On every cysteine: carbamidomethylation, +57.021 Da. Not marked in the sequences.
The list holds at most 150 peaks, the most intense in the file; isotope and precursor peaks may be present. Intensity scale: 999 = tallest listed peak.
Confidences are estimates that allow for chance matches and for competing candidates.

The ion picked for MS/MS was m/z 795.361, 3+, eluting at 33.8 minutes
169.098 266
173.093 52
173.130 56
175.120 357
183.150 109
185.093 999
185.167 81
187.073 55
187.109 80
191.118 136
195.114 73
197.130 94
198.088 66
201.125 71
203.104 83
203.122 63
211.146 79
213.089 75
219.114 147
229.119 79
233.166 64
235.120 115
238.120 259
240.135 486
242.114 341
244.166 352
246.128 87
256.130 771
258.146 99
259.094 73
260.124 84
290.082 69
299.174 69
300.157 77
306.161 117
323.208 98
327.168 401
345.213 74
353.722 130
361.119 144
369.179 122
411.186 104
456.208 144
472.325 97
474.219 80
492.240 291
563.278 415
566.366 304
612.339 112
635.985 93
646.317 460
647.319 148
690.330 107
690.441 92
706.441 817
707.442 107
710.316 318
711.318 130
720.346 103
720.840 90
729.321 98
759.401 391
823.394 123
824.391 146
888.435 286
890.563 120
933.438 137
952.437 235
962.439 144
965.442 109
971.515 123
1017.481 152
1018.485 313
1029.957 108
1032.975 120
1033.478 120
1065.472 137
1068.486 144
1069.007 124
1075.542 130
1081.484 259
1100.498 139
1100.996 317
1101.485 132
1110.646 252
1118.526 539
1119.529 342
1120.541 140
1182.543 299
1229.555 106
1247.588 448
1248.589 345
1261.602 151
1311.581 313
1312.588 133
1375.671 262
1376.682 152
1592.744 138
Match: SPAAECLSEKETEELM[Oxidation]AWMR (confidence 99%)
PTMs: oxidation on M16 | Molecular formula: C99H158N26O36S3 | Calculated monoisotopic mass: 2383.0494 Da | Bond coverage: 16 of 19 | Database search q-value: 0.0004 | Taxon: Homo sapiens
Fragment assignments:
* 185.093 = b2+
* 256.130 = b3+
* 240.135 = internal PAA
* 646.317 = y5-CH4SO+
* 563.278 = y4+
* 327.168 = b4+
* 759.401 = y6-CH4SO+
* 175.120 = y1+
* 710.316 = y5+
* 1100.996 = y18++ iso1
* 1311.581 = y10+
* 1182.543 = y9+
* 492.240 = y3+
* 1375.671 = y11-CH4SO+
* 1081.484 = y8+
* 238.120 = b3-H2O+
* 952.437 = y7+
* 1376.682 = y11-CH4SO+ iso1
* 1017.481 = y8-CH4SO+
* 647.319 = y5-CH4SO+ iso1
* 361.119 = internal AEC
* 456.208 = b5+
* 1100.498 = y18++
* 1312.588 = y10+ iso1
* 711.318 = y5+ iso1
* 823.394 = y6+
* 369.179 = internal PAAE
* 306.161 = y2+
* 720.346 = y11++
* 729.321 = b7+
* 474.219 = internal SEKE
* 299.174 = a4+

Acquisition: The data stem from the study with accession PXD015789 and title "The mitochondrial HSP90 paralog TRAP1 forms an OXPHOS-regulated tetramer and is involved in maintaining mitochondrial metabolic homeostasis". Organism of origin: Homo sapiens. Conditions of this sample: strain: HEK293T; material: mitochondrial lysate pull-down; treatment: bait: TRAP1 ΔStrap (hyperactive ATPase). Cleaved with trypsin. MS/MS on Q Exactive, fragmentation by HCD.